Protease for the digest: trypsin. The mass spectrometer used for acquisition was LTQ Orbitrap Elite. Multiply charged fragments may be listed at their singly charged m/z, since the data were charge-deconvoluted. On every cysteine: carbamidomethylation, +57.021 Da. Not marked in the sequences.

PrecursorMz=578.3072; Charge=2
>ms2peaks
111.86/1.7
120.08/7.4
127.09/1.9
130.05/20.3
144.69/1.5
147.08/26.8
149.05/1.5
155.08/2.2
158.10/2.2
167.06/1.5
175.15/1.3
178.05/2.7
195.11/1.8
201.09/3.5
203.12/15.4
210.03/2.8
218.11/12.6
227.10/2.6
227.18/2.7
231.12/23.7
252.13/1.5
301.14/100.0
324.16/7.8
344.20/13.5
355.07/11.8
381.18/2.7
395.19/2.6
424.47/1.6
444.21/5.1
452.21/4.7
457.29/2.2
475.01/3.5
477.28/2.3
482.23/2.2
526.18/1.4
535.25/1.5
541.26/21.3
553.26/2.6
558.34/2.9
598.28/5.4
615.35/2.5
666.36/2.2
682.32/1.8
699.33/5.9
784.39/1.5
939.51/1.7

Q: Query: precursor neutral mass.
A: The calculation (m/z − 1.00728) × 2 returns 1154.600 Da.

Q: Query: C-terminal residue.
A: Glutamine, Q.

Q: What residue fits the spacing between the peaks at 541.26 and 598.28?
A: The spacing comes out at 57.02. That corresponds to glycine (G), residue mass 57.02.

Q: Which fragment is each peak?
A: 127.09: int. GP-CO, 130.05: y1-NH3, 147.08: y1, 155.08: int. GP, 195.11: int. PP, 201.09: y2-NH3, 203.12: a2, 218.11: y2, 227.10: int. PE, 227.18: int. II, 231.12: b2, 252.13: int. GPP, 324.16: int. PPE, 344.20: b3, 381.18: int. GPPE, 395.19: int. PPEA, 444.21: y4, 457.29: b4, 541.26: y5, 558.34: b5, 598.28: y6, 615.35: b6, 699.33: y7

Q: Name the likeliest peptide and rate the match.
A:
1. MVIITGPPEAQ (0.99)

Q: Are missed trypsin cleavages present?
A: No, none.

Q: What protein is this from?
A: Insulin-like growth factor 2 mRNA-binding protein 1 (IGF2BP1, Q9NZI8), residues 453 to 463; the same sequence is also encoded elsewhere (other genes: 2).

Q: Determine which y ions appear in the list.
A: y1, y2, y4, y5, y6 and y7.